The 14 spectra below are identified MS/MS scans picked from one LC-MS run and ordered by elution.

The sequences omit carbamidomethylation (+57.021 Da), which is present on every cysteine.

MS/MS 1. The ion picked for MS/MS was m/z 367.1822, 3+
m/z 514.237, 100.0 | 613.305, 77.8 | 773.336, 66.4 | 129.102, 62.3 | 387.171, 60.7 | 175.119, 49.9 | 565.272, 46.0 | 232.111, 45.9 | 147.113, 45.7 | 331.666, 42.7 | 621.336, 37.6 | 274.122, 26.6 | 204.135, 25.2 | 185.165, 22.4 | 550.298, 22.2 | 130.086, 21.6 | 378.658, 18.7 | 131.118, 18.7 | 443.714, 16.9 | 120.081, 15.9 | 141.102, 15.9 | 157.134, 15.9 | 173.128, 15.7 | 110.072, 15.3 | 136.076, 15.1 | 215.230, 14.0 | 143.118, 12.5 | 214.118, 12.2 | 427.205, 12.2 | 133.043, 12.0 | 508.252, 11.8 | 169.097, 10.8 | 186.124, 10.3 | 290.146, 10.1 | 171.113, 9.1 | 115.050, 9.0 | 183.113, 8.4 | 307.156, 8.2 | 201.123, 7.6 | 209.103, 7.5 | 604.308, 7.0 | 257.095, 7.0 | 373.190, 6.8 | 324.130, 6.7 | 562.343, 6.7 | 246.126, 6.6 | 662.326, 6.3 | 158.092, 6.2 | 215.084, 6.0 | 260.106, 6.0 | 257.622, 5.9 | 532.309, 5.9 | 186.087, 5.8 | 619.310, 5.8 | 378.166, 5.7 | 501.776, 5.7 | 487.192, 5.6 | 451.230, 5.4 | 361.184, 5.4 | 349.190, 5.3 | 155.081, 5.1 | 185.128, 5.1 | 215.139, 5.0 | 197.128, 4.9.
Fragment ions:
110.07	immonium H
115.05	b2+
133.04	immonium C(cam)
158.09	y1-NH3+
175.12	y1+
186.12	a3+
214.12	b3+
232.11	internal CV-CO
246.13	internal IC-CO
257.62	y4++
260.11	internal CV
274.12	internal IC
290.15	y2+
307.16	y5++
373.19	internal VIC
378.17	y6-H2O++
378.66	y6-NH3++
387.17	y6++
427.21	y3+
443.71	y7++
514.24	y4+
613.31	y5+
773.34	y6+
Top candidate: GGVICVSHDR
Reliability: secure
Likely co-fragmented peptide: APGFGER [z=2] - b2+ 169.10, y3+ 361.18, y4+ 508.25, y5+ 565.27, y6+ 662.33

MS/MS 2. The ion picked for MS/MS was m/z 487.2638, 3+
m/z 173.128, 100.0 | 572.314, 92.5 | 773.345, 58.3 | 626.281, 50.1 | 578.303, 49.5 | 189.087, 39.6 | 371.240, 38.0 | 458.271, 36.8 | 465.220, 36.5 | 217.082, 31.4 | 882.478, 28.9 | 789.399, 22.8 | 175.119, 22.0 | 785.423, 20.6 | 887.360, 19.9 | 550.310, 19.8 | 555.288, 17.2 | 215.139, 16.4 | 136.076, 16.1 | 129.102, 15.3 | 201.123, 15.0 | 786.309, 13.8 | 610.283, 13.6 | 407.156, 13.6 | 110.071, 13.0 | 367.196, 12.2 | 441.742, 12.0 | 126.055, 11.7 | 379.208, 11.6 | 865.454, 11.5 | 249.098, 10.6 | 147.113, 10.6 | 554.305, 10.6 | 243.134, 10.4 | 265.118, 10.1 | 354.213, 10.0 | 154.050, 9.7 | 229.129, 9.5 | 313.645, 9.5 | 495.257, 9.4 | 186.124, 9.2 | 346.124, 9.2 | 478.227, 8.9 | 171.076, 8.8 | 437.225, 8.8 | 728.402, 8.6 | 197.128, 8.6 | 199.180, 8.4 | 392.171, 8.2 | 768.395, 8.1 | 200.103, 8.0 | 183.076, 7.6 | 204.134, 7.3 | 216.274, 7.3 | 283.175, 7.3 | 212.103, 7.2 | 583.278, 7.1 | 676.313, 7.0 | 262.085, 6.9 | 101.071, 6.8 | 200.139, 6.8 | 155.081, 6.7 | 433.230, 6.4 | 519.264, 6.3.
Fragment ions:
101.07	immonium Q
110.07	immonium H
155.08	internal PG
175.12	y1+
183.08	b2-NH3+
186.12	y3++
197.13	internal PV
200.10	b2+
212.10	internal PGG
354.21	y3-NH3+
371.24	y3+
379.21	internal QHI
433.23	y9-NH3++
437.23	a4+
441.74	y9++
458.27	y4+
465.22	b4+
550.31	a5+
554.31	y5-H2O+
555.29	y5-NH3+
572.31	y5+
578.30	b5+
728.40	y7+
768.40	y8-NH3+
785.42	y8+
789.40	b8+
865.45	y9-NH3+
882.48	y9+
Top candidate: AQQHIPGGVNSPVR
Reliability: secure

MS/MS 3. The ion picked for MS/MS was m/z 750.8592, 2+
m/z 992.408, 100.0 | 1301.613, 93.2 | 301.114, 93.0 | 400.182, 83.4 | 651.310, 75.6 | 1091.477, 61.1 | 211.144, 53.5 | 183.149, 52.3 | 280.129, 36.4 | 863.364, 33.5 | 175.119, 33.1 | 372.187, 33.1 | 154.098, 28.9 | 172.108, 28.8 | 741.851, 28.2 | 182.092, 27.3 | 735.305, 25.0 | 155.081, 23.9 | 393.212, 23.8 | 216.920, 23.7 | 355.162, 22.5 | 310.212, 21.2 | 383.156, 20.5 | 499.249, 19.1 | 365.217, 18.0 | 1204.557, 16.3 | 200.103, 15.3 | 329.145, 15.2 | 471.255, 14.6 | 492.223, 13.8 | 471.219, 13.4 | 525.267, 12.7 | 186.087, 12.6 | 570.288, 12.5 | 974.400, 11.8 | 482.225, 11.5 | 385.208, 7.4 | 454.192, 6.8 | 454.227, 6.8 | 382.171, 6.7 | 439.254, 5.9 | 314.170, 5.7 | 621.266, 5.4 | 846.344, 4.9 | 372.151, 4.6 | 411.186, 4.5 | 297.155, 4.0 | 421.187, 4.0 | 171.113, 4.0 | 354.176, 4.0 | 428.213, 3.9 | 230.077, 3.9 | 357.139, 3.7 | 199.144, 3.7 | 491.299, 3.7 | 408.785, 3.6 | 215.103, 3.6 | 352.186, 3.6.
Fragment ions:
172.11	a2+
175.12	y1+
182.09	b2-H2O+
183.15	internal PL-CO
200.10	b2+
211.14	internal PL
280.13	b3-NH3+
297.16	b3+
310.21	internal PLV
372.15	internal EQN
393.21	b4-NH3+
421.19	y3+
439.25	internal PLVE
471.22	internal VEQN
491.30	b5-H2O+
492.22	y4+
621.27	y5+
651.31	y11++
735.31	y6+
741.85	parent-H2O++
846.34	y7-NH3+
863.36	y7+
974.40	y8-H2O+
992.41	y8+
1091.48	y9+
1204.56	y10+
1301.61	y11+
Top candidate: QAPLVEQNEAMDR
Reliability: secure

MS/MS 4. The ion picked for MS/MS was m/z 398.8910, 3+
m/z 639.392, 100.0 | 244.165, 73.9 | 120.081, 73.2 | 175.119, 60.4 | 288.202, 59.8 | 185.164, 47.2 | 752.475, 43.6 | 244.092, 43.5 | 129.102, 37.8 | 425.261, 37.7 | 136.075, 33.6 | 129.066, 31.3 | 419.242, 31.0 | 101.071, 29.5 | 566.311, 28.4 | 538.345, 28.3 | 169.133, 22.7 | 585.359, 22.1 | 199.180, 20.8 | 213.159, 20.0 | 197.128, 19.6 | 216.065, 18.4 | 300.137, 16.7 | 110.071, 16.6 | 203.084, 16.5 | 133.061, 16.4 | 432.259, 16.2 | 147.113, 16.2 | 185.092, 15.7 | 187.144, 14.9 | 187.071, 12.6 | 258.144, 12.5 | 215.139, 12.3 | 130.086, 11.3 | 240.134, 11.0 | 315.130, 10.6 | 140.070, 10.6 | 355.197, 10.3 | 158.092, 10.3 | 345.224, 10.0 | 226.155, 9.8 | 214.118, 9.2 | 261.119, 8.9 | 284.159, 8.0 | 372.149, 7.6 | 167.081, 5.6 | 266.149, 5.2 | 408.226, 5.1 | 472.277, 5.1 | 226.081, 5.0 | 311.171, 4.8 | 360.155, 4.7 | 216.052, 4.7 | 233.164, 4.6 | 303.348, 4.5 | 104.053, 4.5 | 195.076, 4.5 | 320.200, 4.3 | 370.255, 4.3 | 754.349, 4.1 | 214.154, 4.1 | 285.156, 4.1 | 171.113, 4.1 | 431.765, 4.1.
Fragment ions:
101.07	a2+
110.07	immonium H
129.07	b2+
158.09	y1-NH3+
175.12	y1+
244.09	internal GAD
288.20	y2+
315.13	b4+
320.20	y5++
372.15	internal GADQ
425.26	y3+
431.77	y7-H2O++
432.26	y7-NH3++
538.35	y4+
639.39	y5+
752.48	y6+
Top candidate: AGADQITIHLR
Reliability: secure

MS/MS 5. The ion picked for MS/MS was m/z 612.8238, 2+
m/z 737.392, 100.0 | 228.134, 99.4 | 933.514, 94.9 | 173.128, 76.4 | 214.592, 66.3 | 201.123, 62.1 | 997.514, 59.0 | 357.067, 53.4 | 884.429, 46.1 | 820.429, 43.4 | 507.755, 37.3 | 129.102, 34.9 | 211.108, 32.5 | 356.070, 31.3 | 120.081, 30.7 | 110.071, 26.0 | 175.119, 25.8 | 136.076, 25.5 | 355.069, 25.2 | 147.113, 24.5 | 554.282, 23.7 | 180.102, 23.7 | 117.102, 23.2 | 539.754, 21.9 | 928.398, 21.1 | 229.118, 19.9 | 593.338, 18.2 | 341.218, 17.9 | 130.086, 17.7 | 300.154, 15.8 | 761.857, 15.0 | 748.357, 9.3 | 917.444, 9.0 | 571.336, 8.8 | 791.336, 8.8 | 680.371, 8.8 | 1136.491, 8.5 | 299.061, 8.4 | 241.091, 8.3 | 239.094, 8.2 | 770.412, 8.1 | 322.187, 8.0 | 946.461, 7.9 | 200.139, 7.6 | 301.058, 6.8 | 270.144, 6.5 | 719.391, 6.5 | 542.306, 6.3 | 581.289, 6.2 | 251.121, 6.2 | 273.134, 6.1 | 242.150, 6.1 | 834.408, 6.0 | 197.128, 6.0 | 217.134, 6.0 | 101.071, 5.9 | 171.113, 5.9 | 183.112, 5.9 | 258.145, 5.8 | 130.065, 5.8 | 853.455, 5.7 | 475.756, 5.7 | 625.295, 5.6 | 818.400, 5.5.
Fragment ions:
101.07	immonium Q
120.08	immonium F
175.12	y1+
200.14	a2+
211.11	b2-NH3+
228.13	b2+
322.19	y2+
341.22	b3+
554.28	y10-H2O++
593.34	y5+
680.37	y6+
737.39	y7+
820.43	y8-CH4SO+
884.43	y8+
933.51	y9-CH4SO+
997.51	y9+
Top candidate: VQLM(+15.99)GSGTIFR
Reliability: secure

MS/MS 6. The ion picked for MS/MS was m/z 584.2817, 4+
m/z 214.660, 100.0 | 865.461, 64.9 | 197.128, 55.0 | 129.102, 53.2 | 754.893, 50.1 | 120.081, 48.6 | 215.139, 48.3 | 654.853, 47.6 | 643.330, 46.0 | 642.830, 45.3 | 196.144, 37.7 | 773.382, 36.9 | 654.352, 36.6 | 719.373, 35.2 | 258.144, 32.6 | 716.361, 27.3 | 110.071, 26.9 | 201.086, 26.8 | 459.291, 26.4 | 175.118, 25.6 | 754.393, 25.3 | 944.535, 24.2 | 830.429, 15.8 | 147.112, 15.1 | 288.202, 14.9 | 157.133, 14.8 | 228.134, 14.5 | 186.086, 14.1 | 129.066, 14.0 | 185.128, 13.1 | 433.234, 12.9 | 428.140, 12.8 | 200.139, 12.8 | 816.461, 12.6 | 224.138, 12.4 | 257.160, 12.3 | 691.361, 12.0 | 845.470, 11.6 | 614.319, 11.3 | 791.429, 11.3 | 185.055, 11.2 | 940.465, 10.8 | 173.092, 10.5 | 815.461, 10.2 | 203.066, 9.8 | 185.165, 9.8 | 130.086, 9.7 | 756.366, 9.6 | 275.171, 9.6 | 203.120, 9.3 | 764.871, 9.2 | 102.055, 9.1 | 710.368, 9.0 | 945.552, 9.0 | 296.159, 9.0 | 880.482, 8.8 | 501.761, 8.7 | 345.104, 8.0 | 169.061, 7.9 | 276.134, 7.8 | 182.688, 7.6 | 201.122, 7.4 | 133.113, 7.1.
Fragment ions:
110.07	immonium H
120.08	immonium F
175.12	y1+
203.07	a2+
288.20	y2+
345.10	b3+
428.14	b4-H2O+
433.23	y8++
501.76	y9++
614.32	y11++
642.83	y12++
643.33	y12++ M+1
716.36	y13++
764.87	y14-NH3++
773.38	y14++
865.46	y8+
Top candidate: DDNTMVINFGPQHPSAHGQLR
Reliability: probable

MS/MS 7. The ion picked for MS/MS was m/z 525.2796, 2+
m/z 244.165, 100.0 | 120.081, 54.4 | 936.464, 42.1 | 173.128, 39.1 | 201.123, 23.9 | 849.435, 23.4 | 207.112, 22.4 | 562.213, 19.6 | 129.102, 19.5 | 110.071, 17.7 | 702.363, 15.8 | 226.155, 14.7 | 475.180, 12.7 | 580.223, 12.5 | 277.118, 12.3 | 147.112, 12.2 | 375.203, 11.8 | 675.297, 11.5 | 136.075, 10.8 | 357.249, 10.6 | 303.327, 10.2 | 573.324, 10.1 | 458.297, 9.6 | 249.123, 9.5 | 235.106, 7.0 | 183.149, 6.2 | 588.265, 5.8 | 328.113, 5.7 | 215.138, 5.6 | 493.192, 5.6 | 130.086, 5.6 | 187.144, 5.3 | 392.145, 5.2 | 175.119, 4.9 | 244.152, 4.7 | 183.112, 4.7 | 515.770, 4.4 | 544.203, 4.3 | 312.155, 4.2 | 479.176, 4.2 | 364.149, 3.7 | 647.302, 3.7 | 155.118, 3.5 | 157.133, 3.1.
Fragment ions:
120.08	immonium F
129.10	y1-H2O+
130.09	y1-NH3+
147.11	y1+
173.13	a2+
183.11	b2-H2O+
187.14	internal TI-CO
201.12	b2+
207.11	internal SF-CO
215.14	internal TI
226.16	y2-H2O+
235.11	internal SF
244.17	y2+
249.12	internal FE-CO
277.12	internal FE
357.25	y3+
364.15	internal SFE
392.15	internal FED
458.30	y4+
479.18	internal SFED
493.19	internal FEDT
573.32	y5+
675.30	b6-H2O+
702.36	y6+
849.44	y7+
936.46	y8+
Top candidate: ISFEDTIPK
Reliability: secure

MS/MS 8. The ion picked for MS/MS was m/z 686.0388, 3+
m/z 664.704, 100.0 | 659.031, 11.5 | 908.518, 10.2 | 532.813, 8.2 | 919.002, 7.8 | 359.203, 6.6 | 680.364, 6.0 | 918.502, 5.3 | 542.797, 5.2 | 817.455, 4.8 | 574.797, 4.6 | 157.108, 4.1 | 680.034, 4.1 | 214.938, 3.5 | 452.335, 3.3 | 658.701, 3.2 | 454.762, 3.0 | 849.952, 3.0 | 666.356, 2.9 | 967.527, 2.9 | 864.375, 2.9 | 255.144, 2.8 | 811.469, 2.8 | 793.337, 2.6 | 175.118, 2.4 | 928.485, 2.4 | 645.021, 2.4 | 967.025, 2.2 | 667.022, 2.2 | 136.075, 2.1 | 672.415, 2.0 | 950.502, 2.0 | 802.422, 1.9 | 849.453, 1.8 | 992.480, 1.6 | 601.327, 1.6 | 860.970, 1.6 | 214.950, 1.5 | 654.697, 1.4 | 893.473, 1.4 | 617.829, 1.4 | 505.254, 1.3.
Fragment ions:
136.08	immonium Y
157.11	y1-H2O+
175.12	y1+
255.14	y2-NH3+
359.20	y3+
454.76	y8++
532.81	y9++
574.80	b9++
601.33	y5+
664.70	parent-CH4SO+++
680.03	parent-H2O+++
680.36	parent-NH3+++
811.47	y7+
849.45	b14++
849.95	b14++ M+1
908.52	y8+
918.50	y16-CH4SO++
919.00	y16-CH4SO++ M+1
928.49	b8-CH4SO+
950.50	y16++
992.48	b8+
Top candidate: RPLIM(+15.99)YSDRPPLLESPR
Reliability: probable

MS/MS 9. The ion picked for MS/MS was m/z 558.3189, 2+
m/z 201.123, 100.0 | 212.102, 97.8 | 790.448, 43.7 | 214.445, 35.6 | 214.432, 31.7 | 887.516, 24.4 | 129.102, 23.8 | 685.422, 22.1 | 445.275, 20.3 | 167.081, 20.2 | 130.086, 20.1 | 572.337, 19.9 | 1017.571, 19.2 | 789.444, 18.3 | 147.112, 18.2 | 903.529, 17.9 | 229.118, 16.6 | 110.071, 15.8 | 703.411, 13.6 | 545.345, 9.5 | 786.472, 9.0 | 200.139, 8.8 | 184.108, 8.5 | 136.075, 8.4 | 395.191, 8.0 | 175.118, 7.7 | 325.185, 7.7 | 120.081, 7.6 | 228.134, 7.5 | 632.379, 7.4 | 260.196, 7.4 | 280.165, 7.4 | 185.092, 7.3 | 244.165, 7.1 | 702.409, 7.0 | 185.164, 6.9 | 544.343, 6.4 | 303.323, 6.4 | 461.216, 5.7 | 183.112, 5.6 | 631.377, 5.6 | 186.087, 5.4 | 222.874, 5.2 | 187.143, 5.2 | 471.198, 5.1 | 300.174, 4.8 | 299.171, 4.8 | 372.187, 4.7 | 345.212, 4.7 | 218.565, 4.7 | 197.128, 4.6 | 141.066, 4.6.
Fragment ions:
129.10	y1-H2O+
130.09	y1-NH3+
147.11	y1+
201.12	a2+
229.12	b2+
244.17	y2+
345.21	y3+
572.34	y5+
685.42	y6+
786.47	y7+
887.52	y8+
Top candidate: DITTILNTPK
Reliability: secure

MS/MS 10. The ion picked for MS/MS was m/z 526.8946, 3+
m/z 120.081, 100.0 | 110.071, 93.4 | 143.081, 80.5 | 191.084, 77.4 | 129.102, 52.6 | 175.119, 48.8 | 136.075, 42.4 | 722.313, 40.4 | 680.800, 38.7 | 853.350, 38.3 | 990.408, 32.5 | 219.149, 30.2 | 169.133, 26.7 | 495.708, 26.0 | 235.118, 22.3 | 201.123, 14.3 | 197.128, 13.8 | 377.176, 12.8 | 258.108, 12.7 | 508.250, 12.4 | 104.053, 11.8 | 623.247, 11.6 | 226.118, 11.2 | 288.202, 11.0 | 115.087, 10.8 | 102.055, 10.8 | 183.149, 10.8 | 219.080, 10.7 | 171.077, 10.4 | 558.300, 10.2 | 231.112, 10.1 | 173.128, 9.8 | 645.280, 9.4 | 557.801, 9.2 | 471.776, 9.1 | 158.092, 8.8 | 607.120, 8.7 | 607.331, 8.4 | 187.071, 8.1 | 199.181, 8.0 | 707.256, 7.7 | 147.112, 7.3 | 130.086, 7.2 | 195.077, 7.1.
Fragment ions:
104.05	immonium M
110.07	immonium H
158.09	y1-NH3+
175.12	y1+
187.07	internal AD
191.08	a2+
219.08	b2+
226.12	b3-CH4SO+
258.11	internal ADA
377.18	y3+
495.71	y8++
623.25	y5+
680.80	y12++
722.31	y6+
853.35	y7+
990.41	y8+
Top candidate: AM(+15.99)ADALHMVMDSDR
Reliability: secure

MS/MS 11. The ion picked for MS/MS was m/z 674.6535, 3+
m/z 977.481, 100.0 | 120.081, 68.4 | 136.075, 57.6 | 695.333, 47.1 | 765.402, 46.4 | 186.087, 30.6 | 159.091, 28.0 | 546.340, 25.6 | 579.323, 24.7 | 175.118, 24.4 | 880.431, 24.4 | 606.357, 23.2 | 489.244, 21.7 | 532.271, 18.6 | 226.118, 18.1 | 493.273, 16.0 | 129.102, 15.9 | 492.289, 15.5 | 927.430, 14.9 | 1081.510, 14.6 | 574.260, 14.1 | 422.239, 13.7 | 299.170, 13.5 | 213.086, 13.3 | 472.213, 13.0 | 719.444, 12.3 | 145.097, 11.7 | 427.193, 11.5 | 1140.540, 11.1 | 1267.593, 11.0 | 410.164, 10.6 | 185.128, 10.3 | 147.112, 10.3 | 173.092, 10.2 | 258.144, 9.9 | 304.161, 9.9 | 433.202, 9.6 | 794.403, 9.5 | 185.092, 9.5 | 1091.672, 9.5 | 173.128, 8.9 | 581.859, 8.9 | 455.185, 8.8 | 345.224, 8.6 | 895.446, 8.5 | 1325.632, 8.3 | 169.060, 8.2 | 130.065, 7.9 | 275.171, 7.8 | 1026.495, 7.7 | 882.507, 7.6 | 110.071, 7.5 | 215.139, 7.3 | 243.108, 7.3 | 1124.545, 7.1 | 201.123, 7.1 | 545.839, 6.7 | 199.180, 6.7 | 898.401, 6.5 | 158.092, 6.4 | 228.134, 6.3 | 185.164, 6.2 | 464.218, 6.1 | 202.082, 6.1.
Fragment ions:
120.08	immonium F
145.10	a2+
158.09	y1-NH3+
159.09	immonium W
173.09	b2+
175.12	y1+
185.09	internal PD-CO
186.09	internal AN
202.08	internal SN
213.09	internal PD
226.12	internal PQ
345.22	y3+
427.19	internal NPQS
455.19	b5-NH3+
472.21	b5+
489.24	y8++
492.29	y4+
574.26	internal PQSNF
579.32	y5+
765.40	y6+
880.43	y7+
898.40	b9+
977.48	y8+
1124.55	y9+
1325.63	y11+
Top candidate: TANANPQSNFPDWSFGLR
Reliability: secure

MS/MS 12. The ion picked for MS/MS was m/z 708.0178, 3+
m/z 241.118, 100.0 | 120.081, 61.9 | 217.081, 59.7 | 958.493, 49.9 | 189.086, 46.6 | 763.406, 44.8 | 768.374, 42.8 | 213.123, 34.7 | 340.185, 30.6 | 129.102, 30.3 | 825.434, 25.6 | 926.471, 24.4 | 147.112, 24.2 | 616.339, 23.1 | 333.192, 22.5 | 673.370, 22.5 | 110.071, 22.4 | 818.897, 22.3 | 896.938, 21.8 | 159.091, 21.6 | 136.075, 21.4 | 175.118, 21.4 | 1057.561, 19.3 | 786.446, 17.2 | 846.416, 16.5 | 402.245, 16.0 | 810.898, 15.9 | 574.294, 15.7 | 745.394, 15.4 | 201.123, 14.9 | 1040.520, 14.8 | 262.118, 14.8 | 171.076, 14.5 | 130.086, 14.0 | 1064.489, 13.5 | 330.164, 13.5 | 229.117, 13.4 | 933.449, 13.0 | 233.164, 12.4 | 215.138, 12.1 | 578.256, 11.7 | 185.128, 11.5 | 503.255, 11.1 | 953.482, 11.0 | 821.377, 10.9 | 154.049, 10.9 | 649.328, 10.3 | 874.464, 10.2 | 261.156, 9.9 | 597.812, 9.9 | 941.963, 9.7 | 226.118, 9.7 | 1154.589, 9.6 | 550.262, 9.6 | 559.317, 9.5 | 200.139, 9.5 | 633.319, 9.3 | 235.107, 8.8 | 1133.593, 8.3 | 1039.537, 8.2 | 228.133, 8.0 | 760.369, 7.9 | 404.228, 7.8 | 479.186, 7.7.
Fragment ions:
129.10	y1-H2O+
130.09	y1-NH3+
147.11	y1+
159.09	immonium W
189.09	a2+
217.08	b2+
330.16	b3+
333.19	y2+
404.23	y3+
760.37	y12++
810.90	y13++
846.42	y14++
874.46	y7+
896.94	y15++
953.48	y16++
1133.59	y9+
Top candidate: SELTATEQEMKDLEIAWK
Reliability: secure

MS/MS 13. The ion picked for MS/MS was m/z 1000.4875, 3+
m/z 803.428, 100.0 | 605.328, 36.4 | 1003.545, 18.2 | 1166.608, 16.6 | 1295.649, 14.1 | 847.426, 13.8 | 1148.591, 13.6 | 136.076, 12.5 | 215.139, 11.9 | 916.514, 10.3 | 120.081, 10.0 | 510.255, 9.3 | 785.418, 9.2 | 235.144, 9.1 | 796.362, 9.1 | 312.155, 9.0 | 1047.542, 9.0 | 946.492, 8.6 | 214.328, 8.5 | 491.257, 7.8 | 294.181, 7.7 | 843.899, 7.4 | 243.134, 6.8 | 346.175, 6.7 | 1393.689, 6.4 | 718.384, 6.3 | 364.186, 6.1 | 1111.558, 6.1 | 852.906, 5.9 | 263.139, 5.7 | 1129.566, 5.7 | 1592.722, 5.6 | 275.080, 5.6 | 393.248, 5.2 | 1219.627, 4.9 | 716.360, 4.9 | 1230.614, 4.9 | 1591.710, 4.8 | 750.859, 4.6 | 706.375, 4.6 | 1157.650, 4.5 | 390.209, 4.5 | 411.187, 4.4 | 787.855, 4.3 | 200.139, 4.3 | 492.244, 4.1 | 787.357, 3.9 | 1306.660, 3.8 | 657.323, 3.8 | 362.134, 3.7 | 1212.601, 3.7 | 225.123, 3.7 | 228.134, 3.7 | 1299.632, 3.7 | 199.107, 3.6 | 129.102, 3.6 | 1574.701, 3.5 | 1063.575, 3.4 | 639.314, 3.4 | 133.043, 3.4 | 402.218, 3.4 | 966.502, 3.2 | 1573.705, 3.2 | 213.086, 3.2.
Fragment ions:
120.08	immonium F
129.10	y1-H2O+
133.04	immonium C(cam)
136.08	immonium Y
199.11	internal PT
200.14	internal NI-CO
213.09	internal PD
215.14	a2+
225.12	b2-H2O+
228.13	internal NI
243.13	b2+
275.08	internal CN
294.18	y2+
312.16	internal PDV
346.18	internal PTF
364.19	internal YSI
393.25	y3+
402.22	y7++
411.19	internal PTPD
510.26	internal PTPDV
605.33	y5+
657.32	internal PTPDVF
706.38	y6+
785.42	y7-H2O+
787.36	b14-H2O++
787.86	b14-NH3++
796.36	b14++
803.43	y7+
843.90	b15-H2O++
852.91	b15++
916.51	y8+
966.50	b9+
1003.55	y9+
1111.56	b10-H2O+
1129.57	b10+
1148.59	y10-H2O+
1166.61	y10+
1212.60	b11-H2O+
1230.61	b11+
1295.65	y11+
1299.63	b12-H2O+
1573.71	b14-H2O+
1574.70	b14-NH3+
1591.71	b14+
1592.72	b14+ M+1
Top candidate: ELGPTFIHAYTSCNIEYSIPTPDVFK
Reliability: secure

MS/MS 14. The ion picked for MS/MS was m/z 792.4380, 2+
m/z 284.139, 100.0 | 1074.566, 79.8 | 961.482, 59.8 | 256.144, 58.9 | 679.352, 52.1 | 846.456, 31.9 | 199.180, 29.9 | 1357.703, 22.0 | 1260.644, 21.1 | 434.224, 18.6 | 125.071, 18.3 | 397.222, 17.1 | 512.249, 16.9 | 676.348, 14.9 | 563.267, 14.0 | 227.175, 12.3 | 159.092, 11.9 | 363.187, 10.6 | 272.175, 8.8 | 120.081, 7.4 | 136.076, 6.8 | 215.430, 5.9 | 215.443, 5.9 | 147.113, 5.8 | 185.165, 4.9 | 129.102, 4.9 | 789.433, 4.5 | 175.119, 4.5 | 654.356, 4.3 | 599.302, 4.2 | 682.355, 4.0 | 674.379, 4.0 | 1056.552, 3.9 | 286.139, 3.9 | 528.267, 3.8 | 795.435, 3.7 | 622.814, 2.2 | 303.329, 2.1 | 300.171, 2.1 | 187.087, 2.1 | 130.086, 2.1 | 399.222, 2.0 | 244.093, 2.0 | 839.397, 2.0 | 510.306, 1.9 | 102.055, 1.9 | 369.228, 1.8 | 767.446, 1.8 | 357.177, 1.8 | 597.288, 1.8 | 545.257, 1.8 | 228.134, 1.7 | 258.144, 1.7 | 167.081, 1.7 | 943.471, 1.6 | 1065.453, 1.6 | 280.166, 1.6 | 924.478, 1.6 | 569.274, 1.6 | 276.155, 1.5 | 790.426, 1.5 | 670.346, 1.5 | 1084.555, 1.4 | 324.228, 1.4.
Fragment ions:
102.06	immonium E
129.10	y1-H2O+
130.09	y1-NH3+
147.11	y1+
159.09	immonium W
199.18	a2+
227.18	b2+
256.14	internal PW-CO
258.14	y2-H2O+
272.18	internal WI-CO
276.16	y2+
284.14	internal PW
286.14	internal IDG
300.17	internal WI
324.23	b3+
363.19	y3+
397.22	internal LPW
399.22	internal IDGL
434.22	y4+
510.31	b4+
512.25	internal PWID
545.26	y5-H2O+
563.27	y5+
569.27	internal PWIDG
670.35	y12-H2O++
676.35	y6+
679.35	y12++
682.36	internal PWIDGL
767.45	a7+
789.43	y7+
795.44	b7+
846.46	y8+
943.47	y9-H2O+
961.48	y9+
1056.55	y10-H2O+
1074.57	y10+
1260.64	y11+
1357.70	y12+
Top candidate: LLPWIDGLLEASEK
Reliability: secure

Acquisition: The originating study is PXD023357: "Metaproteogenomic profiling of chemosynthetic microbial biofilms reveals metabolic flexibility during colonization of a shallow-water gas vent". Experimental condition: organism: microbial mat metagenome (Epsilon- and Gammaproteobacteria); material: filamentous microbial biofilm; setting: shallow-water marine gas vent, about 3 m depth; extract: total protein, Laemmli buffer and urea, in-gel trypsin digest; method: label-free nanoLC-MS/MS, C18, Q Exactive HF, data-dependent acquisition. The proteins were cleaved with trypsin.